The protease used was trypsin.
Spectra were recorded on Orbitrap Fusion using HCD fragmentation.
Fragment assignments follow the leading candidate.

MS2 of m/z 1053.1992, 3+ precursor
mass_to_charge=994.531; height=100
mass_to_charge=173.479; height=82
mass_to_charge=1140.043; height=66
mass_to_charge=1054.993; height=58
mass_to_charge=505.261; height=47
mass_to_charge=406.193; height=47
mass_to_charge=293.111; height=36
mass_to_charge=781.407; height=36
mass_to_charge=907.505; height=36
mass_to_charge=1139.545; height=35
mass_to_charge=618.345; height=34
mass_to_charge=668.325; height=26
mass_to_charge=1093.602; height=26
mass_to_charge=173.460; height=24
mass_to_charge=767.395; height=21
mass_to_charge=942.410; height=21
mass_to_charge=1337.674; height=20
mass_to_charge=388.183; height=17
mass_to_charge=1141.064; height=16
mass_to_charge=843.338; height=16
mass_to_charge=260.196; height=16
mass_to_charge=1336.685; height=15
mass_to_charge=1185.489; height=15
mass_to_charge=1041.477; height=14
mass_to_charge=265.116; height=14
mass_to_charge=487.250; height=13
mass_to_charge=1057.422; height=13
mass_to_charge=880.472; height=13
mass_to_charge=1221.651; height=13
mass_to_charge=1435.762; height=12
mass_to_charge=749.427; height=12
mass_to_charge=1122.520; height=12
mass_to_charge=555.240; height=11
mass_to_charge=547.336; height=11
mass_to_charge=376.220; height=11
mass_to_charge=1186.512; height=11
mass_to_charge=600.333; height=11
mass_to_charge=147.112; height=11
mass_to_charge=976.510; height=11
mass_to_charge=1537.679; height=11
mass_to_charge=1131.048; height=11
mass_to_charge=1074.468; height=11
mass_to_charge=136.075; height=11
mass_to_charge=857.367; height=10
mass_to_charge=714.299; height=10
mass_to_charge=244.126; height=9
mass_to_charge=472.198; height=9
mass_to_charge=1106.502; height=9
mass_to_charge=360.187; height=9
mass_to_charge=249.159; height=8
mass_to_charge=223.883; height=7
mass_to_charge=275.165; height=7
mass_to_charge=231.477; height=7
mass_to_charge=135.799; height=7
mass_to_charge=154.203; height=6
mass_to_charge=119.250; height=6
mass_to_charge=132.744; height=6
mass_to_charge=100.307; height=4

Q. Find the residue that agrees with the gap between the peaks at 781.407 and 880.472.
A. Peak-to-peak difference 99.065; matches valine (V), residue mass 99.068.

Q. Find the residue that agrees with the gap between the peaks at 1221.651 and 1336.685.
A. The gap amounts to 115.034; the matching residue is aspartate (D) at residue mass 115.027.

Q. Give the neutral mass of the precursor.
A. 3156.576 Da, found by subtracting 1.00728 from the m/z and multiplying the difference by 3.

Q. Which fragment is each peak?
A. y1 (147.112); y2 (260.196); y5 (547.336); y7 (749.427); y9 (907.505); y10 (994.531); y11 (1093.602); y12 (1221.651); y13 (1336.685); y14 (1435.762); y22²⁺ (1139.545); b2 (293.111); b3 (406.193); b4 (505.261); b5 (618.345); b6 (781.407); b7 (880.472); b3-H2O (388.183); b4-H2O (487.250); b5-H2O (600.333); a2 (265.116); int. VSG (244.126); int. YVP (360.187); int. YIV (376.220); int. QEVD (472.198); imm. Y (136.075); y22²⁺ M+1 (1140.043)

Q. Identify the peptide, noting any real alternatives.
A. EYIVIYVPTGSENQEVDQVSGTTTSTVLK
Confidence: firm, 99%
Competing matches: nothing close

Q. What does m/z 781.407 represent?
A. The peak at m/z 781.407 comes from b6, that is, the first 6 residues (EYIVIY), charge 1+.